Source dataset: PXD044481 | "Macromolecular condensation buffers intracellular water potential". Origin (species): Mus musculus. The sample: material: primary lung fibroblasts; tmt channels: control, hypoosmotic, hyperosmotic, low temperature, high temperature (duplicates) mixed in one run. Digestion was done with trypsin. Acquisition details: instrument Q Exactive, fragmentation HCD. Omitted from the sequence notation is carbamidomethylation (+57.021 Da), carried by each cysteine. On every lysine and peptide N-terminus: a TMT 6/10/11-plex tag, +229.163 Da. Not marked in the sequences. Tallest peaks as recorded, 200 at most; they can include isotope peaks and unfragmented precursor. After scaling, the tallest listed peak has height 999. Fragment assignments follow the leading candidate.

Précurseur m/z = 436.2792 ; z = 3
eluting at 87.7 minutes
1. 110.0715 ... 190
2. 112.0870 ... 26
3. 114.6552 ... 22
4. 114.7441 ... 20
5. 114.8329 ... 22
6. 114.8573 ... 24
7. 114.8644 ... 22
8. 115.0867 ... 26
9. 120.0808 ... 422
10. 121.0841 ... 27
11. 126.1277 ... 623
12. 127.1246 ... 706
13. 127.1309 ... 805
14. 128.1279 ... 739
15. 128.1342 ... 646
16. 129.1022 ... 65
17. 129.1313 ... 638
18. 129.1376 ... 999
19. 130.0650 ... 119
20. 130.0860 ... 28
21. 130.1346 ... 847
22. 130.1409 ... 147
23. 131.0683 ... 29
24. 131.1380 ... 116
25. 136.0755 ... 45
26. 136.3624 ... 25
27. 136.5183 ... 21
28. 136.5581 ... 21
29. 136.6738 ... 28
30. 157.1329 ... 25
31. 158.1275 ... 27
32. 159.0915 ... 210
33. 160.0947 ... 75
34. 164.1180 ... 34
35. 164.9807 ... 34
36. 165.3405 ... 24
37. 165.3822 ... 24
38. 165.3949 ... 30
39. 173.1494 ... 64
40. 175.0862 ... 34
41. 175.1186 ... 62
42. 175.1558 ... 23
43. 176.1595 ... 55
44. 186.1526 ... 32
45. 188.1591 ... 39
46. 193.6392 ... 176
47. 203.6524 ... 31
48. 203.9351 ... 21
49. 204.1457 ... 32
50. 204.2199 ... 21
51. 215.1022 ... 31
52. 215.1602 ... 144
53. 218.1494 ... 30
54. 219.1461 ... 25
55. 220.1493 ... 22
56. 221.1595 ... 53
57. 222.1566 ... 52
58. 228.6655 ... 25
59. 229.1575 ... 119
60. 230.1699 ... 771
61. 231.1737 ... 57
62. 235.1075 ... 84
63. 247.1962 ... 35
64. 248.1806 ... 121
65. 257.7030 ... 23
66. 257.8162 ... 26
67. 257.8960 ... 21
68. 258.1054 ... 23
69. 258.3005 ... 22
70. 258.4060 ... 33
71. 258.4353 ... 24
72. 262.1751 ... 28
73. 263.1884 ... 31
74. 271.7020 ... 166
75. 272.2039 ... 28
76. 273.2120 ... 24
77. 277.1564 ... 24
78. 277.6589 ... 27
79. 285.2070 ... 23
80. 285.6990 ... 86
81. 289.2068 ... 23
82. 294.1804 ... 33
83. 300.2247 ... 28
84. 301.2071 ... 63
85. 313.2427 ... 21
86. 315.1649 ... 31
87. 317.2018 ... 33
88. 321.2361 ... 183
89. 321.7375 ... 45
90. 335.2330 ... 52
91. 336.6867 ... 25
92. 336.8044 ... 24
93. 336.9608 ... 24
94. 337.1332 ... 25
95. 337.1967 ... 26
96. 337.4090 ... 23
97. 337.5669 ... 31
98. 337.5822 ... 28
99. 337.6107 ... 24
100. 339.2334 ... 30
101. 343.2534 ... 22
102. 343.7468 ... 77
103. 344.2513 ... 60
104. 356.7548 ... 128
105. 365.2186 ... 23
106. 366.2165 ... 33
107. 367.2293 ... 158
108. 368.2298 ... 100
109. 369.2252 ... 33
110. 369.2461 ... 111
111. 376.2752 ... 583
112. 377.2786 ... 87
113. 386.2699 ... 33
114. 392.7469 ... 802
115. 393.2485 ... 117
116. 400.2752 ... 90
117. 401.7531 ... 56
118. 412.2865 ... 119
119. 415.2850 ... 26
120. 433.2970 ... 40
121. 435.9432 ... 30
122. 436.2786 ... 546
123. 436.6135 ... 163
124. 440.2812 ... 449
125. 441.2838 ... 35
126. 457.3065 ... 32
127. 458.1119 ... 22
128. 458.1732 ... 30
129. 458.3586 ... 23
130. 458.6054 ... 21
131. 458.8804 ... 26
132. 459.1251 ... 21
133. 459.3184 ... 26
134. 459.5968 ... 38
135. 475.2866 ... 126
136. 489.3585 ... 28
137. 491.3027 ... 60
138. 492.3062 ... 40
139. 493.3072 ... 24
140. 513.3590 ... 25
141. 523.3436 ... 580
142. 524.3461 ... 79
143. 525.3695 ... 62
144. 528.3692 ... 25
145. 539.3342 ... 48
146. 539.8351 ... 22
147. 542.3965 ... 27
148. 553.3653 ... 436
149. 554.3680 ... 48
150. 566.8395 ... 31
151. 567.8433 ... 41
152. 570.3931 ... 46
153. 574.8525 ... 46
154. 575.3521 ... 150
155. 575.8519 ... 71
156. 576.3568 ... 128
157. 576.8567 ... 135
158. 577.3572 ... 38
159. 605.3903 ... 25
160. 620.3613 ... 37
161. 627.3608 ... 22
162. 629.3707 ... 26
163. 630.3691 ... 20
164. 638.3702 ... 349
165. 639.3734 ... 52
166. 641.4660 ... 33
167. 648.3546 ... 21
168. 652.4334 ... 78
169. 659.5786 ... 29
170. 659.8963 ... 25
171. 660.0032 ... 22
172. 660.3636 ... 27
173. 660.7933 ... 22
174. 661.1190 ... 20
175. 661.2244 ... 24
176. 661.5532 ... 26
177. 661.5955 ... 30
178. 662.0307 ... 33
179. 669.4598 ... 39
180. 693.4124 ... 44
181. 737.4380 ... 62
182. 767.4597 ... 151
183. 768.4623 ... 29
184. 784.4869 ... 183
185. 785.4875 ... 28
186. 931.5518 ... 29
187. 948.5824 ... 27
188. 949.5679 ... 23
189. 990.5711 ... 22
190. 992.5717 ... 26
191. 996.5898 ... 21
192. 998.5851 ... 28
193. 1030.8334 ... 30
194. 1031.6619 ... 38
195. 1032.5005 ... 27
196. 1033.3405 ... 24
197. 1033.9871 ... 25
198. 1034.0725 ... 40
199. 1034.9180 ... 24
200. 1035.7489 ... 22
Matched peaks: 376.2752 (y1 +K), 523.3436 (y2 +F), 262.1751 (y2²⁺), 638.3702 (y3 +D), 737.4380 (y4 +V), 369.2252 (y4²⁺), 386.2699 (b1 +R), 193.6392 (b1²⁺), 457.3065 (b2 +A), 229.1575 (b2²⁺), 570.3931 (b3 +L), 285.6990 (b3²⁺), 669.4598 (b4 +V), 335.2330 (b4²⁺), 784.4869 (b5 +D), 392.7469 (b5²⁺), 931.5518 (b6 +F), 620.3613 (y3-H2O), 440.2812 (b2-NH3), 553.3653 (b3-NH3), 652.4334 (b4-NH3), 767.4597 (b5-NH3), 542.3965 (a3), 641.4660 (a4), 436.2786 (precursor³⁺), 215.1022 (VD internal), 112.0870 (R-NH3 immonium), 120.0808 (F immonium), 230.1699 (tag ion), 126.1277 (reporter), 127.1246 (reporter), 127.1309 (reporter), 128.1279 (reporter), 128.1342 (reporter), 129.1313 (reporter), 129.1376 (reporter), 130.1346 (reporter), 130.1409 (reporter), 131.1380 (reporter), 121.0841 (F immonium+i), 231.1737 (tag ion+i), 377.2786 (y1+i), 393.2485 (b5²⁺+i), 436.6135 (precursor³⁺+i), 441.2838 (b2-NH3+i), 524.3461 (y2+i), 554.3680 (b3-NH3+i), 639.3734 (y3+i), 768.4623 (b5-NH3+i), 785.4875 (b5+i)
Proposed sequence: RALVDFK
Confidence: 0.99
Molecular formula: C55[13C]8H105N13[15N]2O14
Error: -1.3 ppm
Cleavages seen: 6 of 6
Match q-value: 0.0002
Protein's organism: Mus musculus
Order not fixed by the main ion series: none